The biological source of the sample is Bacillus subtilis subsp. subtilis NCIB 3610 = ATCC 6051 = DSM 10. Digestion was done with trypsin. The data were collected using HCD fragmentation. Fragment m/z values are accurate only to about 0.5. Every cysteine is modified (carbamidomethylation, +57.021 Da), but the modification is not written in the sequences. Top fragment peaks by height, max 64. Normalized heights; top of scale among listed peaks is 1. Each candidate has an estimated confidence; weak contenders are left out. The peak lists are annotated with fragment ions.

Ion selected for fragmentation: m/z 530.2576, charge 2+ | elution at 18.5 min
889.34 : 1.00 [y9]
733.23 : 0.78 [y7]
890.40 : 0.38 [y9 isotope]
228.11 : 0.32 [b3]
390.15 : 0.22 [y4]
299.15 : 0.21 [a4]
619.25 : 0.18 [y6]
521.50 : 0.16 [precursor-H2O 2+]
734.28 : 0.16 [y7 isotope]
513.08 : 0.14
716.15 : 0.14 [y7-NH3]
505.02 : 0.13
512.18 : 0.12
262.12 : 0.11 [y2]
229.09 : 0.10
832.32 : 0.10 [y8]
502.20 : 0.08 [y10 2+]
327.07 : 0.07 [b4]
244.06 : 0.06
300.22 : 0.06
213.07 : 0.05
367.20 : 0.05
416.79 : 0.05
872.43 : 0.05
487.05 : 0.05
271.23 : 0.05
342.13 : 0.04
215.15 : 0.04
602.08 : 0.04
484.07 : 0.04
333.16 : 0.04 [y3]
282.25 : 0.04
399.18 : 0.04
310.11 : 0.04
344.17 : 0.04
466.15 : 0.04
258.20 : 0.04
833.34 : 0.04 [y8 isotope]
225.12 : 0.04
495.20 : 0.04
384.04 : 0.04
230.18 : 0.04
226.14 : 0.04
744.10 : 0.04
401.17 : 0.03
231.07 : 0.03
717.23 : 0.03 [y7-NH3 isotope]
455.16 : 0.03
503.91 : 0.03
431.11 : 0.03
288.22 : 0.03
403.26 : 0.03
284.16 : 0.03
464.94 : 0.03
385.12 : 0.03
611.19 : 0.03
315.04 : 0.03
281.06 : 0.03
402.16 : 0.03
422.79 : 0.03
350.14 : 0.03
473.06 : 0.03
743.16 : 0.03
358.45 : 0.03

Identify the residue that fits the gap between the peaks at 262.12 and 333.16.
Subtraction gives 71.04, which matches the residue mass of alanine (A) (71.04).

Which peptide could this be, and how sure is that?
GIGVNNDGADK
Assignment confidence: firm
Could also be: none

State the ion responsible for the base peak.
The ion y9 gives the peak at m/z 889.34; it corresponds to the last 9 residues (GVNNDGADK), charge 1+.

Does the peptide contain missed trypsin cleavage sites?
The peptide contains none.

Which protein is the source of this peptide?
Polyketide synthase PksJ (pksJ, P40806), residues 2023 to 2033.